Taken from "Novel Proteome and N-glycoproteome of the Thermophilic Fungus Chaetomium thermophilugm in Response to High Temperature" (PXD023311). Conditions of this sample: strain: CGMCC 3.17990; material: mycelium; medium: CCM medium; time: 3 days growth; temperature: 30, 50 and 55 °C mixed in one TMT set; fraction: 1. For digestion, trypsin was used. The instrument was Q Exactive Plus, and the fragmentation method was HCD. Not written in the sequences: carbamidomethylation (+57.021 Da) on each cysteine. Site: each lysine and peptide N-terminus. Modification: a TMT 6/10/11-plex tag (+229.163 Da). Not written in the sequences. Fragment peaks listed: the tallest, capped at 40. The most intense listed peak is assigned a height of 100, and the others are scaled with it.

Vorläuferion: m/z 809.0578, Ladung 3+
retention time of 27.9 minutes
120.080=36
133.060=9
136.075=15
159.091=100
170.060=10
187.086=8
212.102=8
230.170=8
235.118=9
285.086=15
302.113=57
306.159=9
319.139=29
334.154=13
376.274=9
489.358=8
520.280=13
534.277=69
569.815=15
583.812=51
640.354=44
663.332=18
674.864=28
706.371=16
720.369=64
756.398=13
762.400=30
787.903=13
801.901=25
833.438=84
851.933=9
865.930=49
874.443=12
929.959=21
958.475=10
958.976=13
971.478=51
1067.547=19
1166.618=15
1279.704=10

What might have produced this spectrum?
ACTTVAPHVLCYQQTFWN
P(correct): 99%

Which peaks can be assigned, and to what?
159.09  W immonium
833.44  b6+
534.28  b8++
720.37  b11++
302.11  y2-NH3+
583.81  b9++
971.48  b15-H2O++
865.93  b13++
640.35  b10++
120.08  F immonium
762.40  b5+
319.14  y2+
801.90  b12++
929.96  b14++
1067.55  b8+
663.33  b4+
1166.62  b9+
136.08  Y immonium
334.15  FW internal
1279.70  b10+
235.12  PH internal
306.16  FW-CO internal
133.06  y1+
230.17  tag ion